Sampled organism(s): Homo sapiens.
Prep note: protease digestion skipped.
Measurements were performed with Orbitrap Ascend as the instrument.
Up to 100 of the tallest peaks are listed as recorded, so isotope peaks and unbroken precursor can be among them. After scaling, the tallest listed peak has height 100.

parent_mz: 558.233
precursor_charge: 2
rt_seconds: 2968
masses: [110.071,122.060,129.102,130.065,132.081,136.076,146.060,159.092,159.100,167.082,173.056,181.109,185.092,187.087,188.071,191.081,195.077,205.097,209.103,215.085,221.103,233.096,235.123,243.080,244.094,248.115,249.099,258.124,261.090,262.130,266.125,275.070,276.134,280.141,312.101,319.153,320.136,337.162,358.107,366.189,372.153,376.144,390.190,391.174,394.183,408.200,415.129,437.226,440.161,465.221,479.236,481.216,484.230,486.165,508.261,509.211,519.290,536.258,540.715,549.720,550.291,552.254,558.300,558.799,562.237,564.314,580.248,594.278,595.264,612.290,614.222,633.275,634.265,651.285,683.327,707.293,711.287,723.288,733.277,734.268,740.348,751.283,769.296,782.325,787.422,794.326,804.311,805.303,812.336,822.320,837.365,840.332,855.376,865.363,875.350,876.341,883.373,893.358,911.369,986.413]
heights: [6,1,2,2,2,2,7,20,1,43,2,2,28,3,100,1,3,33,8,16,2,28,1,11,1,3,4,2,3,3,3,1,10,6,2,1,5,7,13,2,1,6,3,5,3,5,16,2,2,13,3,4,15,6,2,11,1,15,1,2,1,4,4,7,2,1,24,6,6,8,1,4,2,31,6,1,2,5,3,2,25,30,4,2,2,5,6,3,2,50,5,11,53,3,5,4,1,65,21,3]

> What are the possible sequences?
EMDGAQHAAW (confidence 99%)

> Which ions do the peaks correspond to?
ion	m/z
y1	205.097
y2	276.134
y4	484.230
y5	612.290
y6	683.327
y7	740.348
y8	855.376
y9	986.413
b2	261.090
b7	769.296
b8	840.332
b9	911.369
y1-18	187.087
y2-18	258.124
y5-17	595.264
y8-18	837.365
b2-18	243.080
b3-18	358.107
b4-18	415.129
b5-18	486.165
b6-18	614.222
b7-18	751.283
b7-18(2+)	376.144
b8-18	822.320
b9-18	893.358
a2	233.096
a8	812.336
a9	883.373
prec-17(2+)	549.720
DG internal	173.056
HA-28 internal	181.109
HA internal	209.103
DGA internal	244.094
QH internal	266.125
HAA internal	280.141
AQH internal	337.162
DGAQ internal	372.153
GAQH internal	394.183
AQHA internal	408.200
imm. H	110.071
imm. W	159.092

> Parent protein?
NFX1-type zinc finger-containing protein 1 (ZNFX1, Q9P2E3), residues 1892 to 1901.